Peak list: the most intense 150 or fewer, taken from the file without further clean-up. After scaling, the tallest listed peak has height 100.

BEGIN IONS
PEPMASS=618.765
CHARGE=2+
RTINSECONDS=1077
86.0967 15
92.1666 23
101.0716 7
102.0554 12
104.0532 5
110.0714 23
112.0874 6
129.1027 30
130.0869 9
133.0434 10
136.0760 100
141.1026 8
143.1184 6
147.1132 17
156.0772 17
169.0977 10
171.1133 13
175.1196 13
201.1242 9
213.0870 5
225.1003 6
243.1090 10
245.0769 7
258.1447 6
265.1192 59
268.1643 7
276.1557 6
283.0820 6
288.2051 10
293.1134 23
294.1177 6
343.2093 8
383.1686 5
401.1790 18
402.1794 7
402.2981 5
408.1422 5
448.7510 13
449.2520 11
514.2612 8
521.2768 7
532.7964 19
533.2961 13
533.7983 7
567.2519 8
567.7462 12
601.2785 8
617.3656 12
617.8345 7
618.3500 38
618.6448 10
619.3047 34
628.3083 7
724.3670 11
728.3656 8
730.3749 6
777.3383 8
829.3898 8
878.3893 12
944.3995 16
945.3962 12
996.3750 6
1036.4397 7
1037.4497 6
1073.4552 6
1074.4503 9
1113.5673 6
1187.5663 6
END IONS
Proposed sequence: YEDSNNLGTSH (firm, 99%)
Theoretical neutral mass: 1235.5055 Da | Share of listed intensity explained: 45% | From protein: Cytochrome b-c1 complex subunit 2, mitochondrial (Uqcrc2, Q9DB77) | Protein's organism: Mus musculus
Fragment annotation:
| m/z | ion |
|---|---|
| 136.0760 | imm Y |
| 265.1192 | a(2) |
| 110.0714 | imm H |
| 293.1134 | b(2) |
| 401.1790 | y(4) |
| 156.0772 | y(1) |
| 944.3995 | y(9) |
| 86.0967 | imm L/I |
| 171.1133 | internal-LG |
| 945.3962 | y(9) M+1 |
| 102.0554 | imm E |
| 243.1090 | y(2) |
| 514.2612 | y(5) |
| 829.3898 | y(8) |
| 402.1794 | y(4) M+1 |
| 628.3083 | y(6) |
| 245.0769 | internal-ED |
| 143.1184 | internal-LG-CO |
| 1073.4552 | y(10) |
| 225.1003 | y(2)-H2O |
| 294.1177 | b(2) M+1 |
| 383.1686 | y(4)-H2O |
| 408.1422 | b(3) |

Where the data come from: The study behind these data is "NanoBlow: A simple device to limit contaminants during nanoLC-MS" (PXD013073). Sample from Mus musculus. Sample details: material: brain tryptic digest; dose: 100 ng peptide injected. Digestion of the proteins employed trypsin. Recorded with HCD fragmentation (instrument: Q Exactive).